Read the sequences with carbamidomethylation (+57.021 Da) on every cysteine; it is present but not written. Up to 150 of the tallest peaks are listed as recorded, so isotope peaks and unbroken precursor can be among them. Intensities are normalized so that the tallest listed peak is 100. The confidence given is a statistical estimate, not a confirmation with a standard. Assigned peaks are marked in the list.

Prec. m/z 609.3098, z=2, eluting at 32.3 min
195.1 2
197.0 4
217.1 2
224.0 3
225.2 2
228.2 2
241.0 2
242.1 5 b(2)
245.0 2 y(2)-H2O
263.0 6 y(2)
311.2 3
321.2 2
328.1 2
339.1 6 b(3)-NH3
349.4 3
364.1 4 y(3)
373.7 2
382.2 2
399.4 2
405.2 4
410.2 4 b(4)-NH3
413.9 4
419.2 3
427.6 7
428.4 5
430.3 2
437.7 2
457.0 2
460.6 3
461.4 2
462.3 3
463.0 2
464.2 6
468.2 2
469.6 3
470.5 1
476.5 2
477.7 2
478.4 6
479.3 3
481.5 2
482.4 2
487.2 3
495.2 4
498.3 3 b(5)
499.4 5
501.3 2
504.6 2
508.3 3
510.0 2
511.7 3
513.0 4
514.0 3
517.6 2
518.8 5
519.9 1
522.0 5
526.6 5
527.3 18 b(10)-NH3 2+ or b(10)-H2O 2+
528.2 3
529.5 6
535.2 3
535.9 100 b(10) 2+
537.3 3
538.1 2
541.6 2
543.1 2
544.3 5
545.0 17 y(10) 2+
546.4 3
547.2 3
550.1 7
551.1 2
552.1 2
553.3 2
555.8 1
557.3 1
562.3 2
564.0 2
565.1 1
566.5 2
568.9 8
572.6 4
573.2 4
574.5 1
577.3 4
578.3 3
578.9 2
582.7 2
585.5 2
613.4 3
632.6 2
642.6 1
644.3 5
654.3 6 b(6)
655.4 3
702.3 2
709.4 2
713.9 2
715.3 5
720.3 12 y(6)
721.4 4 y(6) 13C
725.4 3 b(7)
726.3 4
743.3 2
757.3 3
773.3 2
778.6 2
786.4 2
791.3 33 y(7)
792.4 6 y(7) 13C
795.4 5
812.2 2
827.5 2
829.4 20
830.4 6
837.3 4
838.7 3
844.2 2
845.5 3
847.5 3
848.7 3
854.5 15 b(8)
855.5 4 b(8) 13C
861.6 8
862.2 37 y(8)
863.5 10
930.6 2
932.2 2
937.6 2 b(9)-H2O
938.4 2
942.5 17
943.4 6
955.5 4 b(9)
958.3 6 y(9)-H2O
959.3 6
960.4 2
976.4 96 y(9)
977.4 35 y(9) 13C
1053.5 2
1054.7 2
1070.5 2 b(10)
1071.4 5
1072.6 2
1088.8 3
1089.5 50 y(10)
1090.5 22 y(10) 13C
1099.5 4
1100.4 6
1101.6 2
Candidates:
#1 KINAARAETDE (confidence 99%)
Modified residues: none
Chemical formula: C49H84N16O20
Intensity explained: 56%
Bonds covered: 10 of 10
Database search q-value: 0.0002
Source protein: Tropomyosin (cdc8, Q02088)
Protein's organism: Schizosaccharomyces pombe
Observed mass: 1216.605 Da
Order not shown by the fragments: none

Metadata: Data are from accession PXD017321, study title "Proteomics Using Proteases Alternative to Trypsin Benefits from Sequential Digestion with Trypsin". The sample was obtained from Schizosaccharomyces pombe OY26. Sample details: strain: oy26; material: whole cell lysate; extract: in-gel digest with GluC. Proteins were cut into peptides with Glu-C. Mass spectrometer LTQ Orbitrap Elite, fragmentation CID. MS2 resolution: low (0.5 m/z tolerance).